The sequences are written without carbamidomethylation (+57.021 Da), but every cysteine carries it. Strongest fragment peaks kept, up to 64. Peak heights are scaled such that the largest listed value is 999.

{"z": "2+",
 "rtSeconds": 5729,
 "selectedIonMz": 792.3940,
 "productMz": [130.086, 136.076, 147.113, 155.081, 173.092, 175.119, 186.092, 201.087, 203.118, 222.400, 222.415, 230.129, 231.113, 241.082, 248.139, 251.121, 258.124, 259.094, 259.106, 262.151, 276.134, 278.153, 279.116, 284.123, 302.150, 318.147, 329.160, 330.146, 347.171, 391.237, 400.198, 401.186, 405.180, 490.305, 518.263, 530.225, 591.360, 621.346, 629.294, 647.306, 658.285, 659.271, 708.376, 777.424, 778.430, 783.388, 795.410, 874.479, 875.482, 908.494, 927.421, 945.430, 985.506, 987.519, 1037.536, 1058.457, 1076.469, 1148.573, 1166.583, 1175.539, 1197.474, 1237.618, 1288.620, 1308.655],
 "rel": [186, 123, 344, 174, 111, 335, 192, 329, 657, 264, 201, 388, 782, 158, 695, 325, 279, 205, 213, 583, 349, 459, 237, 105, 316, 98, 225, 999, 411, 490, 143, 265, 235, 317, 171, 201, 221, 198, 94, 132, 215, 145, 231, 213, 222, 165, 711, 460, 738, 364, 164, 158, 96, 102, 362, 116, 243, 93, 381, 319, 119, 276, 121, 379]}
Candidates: {"QFAAEEISSMVLMK": "99%"}
PTMs: none | Chemical formula: C69H114N16O22S2 | Explained intensity: 60% | Backbone bonds with an ion: 12 of 13 | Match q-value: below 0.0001 | Observed mass: 1582.773 Da | Residues the ladder does not order: Q1-F2
Explained peaks: y1-NH3 = 130.086, y1 = 147.113, internal AE-CO = 173.092, internal AE = 201.087, internal EE-H2O = 241.082, a2 = 248.139, b2-H2O = 258.124, internal EE = 259.094, b2-NH3 = 259.106, b2 = 276.134, y2 = 278.153, internal SMV = 318.147, b3-H2O = 329.160, b3-NH3 = 330.146, b3 = 347.171, y3 = 391.237, b4-H2O = 400.198, b4-NH3 = 401.186, internal SSMV = 405.180, y4 = 490.305, b5-NH3 = 530.225, y5 = 621.346, b6-H2O = 658.285, b6-NH3 = 659.271, y6 = 708.376, precursor-H2O^2 = 783.388, y7 = 795.410, y8 = 908.494, b9-H2O = 945.430, y9 = 1037.536, b10-H2O = 1076.469, y10-H2O = 1148.573, y10 = 1166.583, b11-H2O = 1175.539, y11 = 1237.618, b12-H2O = 1288.620, y12 = 1308.655

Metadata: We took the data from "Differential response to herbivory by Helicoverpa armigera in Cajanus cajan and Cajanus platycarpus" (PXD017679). This one is from Cajanus cajan. Sample conditions: material: leaf. The proteins underwent trypsin digestion. Instrument = Q Exactive HF.